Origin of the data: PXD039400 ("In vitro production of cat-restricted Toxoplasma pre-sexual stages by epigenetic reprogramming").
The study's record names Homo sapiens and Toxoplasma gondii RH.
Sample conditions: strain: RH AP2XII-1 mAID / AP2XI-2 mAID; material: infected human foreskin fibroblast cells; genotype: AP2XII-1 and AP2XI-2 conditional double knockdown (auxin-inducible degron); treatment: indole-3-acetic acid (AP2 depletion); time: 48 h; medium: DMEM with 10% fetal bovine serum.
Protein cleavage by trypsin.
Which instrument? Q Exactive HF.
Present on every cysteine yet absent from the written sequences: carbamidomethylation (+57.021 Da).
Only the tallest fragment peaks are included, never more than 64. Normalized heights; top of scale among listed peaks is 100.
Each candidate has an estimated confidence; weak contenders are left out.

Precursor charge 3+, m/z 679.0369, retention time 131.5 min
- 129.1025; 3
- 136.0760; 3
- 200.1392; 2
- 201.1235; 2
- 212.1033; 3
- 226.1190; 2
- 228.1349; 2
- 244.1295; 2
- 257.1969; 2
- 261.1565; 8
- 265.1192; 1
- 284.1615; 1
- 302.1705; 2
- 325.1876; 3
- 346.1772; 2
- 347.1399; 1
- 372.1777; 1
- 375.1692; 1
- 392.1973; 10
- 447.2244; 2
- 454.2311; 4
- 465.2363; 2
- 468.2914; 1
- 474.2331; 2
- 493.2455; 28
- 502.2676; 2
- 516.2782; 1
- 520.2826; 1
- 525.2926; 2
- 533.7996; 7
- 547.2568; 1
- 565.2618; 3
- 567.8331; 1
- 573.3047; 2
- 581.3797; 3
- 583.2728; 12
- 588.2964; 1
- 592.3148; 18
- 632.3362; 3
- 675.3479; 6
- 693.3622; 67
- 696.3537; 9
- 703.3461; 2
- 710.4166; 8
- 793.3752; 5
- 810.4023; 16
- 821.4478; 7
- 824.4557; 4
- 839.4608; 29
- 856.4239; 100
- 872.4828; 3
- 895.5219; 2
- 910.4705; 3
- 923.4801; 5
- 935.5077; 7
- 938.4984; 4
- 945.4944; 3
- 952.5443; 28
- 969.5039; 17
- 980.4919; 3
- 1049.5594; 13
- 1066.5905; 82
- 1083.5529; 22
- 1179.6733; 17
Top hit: KKPNLEELNIYTVTMNK
Reliability: 0.99
Not ruled out: none
PTMs: none
Theoretical neutral mass: 2034.0820 Da
Precursor error: +3.4 ppm
Intensity explained: 87%
Taxon: Toxoplasma gondii
Neutral mass: 2034.089 Da
Order not shown by the fragments: P3-N4, N16-K17
Peak annotations:
  129.1025 b2++
  136.0760 imm Y
  200.1392 NL-CO internal
  201.1235 TV internal
  212.1033 PN internal
  228.1349 NL internal
  244.1295 y2-NH3
  257.1969 b2
  261.1565 y2
  265.1192 YT internal
  284.1615 TVT-H2O internal
  302.1705 TVT internal
  325.1876 PNL internal
  347.1399 TMN internal
  372.1777 LEE internal
  375.1692 y3-NH3
  392.1973 y3
  454.2311 PNLE internal
  465.2363 YTVT internal
  468.2914 b4
  493.2455 y4
  533.7996 b9++
  581.3797 b5
  583.2728 PNLEE internal
  592.3148 y5
  675.3479 y6-H2O
  693.3622 y6
  696.3537 PNLEEL internal
  710.4166 b6
  821.4478 b7-H2O
  839.4608 b7
  856.4239 y7
  945.4944 y16-NH3++
  952.5443 b8
  969.5039 y8
  1049.5594 b9-NH3
  1066.5905 b9
  1083.5529 y9
  1179.6733 b10